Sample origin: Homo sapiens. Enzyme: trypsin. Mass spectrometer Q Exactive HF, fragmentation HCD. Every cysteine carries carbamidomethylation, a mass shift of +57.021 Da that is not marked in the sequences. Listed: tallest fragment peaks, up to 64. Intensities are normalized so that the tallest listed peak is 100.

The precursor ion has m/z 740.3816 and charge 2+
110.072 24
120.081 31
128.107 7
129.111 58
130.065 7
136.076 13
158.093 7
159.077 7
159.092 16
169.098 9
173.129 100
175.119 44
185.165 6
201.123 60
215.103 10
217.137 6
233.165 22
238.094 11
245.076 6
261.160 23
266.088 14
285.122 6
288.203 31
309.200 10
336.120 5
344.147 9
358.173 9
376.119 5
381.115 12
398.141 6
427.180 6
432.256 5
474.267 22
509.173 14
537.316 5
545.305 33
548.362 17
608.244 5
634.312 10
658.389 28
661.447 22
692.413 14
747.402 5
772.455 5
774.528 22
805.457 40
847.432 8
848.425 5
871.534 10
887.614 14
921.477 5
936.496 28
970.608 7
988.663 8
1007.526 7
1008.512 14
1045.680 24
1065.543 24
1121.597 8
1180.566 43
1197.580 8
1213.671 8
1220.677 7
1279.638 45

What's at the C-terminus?
The residue is arginine (R).

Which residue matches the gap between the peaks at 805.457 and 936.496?
Difference 131.039, in line with methionine (M) (residue mass 131.040).

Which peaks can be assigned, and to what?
{"y1": 175.119, "y2": 288.203, "y4": 474.267, "y5": 545.305, "y6": 658.389, "y7": 805.457, "y8": 936.496, "y9": 1065.543, "y10": 1180.566, "y11": 1279.638, "b2": 201.123, "y1-NH3": 158.093, "a2": 173.129, "VD internal": 215.103, "FL-CO internal": 233.165, "DE internal": 245.076, "FL internal": 261.160, "VDE internal": 344.147, "DEM internal": 376.119, "immonium F": 120.081}

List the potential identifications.
1. TVVDEMFLAGEIR (99%)

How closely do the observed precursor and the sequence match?
Referenced to the computed m/z of 740.3792, the error is +3.2 ppm.